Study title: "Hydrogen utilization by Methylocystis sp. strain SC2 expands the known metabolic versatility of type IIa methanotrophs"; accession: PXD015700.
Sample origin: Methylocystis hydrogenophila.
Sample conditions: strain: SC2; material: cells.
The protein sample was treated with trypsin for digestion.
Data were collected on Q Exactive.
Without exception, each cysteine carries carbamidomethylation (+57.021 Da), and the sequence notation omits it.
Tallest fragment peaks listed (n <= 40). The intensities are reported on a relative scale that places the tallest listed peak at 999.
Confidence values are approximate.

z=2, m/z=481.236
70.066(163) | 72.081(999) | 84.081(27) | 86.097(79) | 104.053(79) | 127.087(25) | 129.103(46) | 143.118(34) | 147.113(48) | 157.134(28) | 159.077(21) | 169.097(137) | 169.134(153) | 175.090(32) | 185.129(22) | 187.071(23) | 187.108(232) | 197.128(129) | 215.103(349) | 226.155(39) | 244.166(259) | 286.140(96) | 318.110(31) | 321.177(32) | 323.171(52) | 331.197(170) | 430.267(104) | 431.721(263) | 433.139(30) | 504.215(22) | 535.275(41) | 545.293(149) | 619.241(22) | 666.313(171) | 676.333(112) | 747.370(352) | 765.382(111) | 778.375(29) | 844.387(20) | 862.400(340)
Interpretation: VDAMDVSPK - 0.99
Modified residues: none
Theoretical neutral mass: 960.4586 Da
Bonds covered: 8 of 8
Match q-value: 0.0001
Neutral mass: 960.457 Da
Annotated peaks:
70.066(163) Imm-P | 72.081(999) Imm-V | 84.081(27) Imm-K-NH3 | 86.097(79) unassigned | 104.053(79) Imm-M | 127.087(25) unassigned | 129.103(46) y1-H2O | 143.118(34) unassigned | 147.113(48) y1 | 157.134(28) unassigned | 159.077(21) DA-CO internal | 169.097(137) unassigned | 169.134(153) unassigned | 175.090(32) unassigned | 185.129(22) unassigned | 187.071(23) DA internal | 187.108(232) a2 | 197.128(129) unassigned | 215.103(349) b2 | 226.155(39) y2-H2O | 244.166(259) y2 | 286.140(96) b3 | 318.110(31) DAM internal | 321.177(32) unassigned | 323.171(52) unassigned | 331.197(170) y3 | 430.267(104) y4 | 431.721(263) unassigned | 433.139(30) DAMD internal | 504.215(22) unassigned | 535.275(41) unassigned | 545.293(149) y5 | 619.241(22) unassigned | 666.313(171) unassigned | 676.333(112) y6 | 747.370(352) y7 | 765.382(111) unassigned | 778.375(29) unassigned | 844.387(20) y8-H2O | 862.400(340) y8